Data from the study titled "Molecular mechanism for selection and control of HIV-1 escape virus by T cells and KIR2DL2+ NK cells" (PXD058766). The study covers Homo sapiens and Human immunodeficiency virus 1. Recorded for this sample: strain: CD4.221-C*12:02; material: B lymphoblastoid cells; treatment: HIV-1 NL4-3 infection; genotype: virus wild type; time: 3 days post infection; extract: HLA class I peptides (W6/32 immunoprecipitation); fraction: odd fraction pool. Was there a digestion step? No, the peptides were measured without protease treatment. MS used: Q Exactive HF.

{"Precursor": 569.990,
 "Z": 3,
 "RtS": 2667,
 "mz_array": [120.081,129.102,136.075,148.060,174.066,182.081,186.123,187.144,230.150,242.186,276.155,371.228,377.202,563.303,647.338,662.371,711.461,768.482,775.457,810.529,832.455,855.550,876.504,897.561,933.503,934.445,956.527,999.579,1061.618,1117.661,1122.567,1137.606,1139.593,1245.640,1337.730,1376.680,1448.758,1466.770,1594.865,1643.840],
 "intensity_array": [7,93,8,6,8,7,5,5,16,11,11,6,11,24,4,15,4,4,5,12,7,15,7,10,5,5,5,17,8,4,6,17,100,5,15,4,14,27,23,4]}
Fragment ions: {"y1 +E": 148.060, "y2 +K": 276.155, "y3 +T": 377.202, "y5 +SV": 563.303, "y6 +V": 662.371, "y7 +L": 775.457, "y8 +T": 876.504, "y10 +GK": 1061.618, "y12 +FE": 1337.730, "y13 +E": 1466.770, "y14 +K": 1594.865, "b2 +LK": 242.186, "b3 +E": 371.228, "b5 +FE": 647.338, "b7 +GK": 832.455, "b8 +T": 933.503, "y13-H2O": 1448.758, "imm(F)": 120.081}
Assignment: LKEFEGKTLVSVTKE
Estimated confidence: 99%
Modified residues: none
Calculated monoisotopic mass: 1706.9455 Da
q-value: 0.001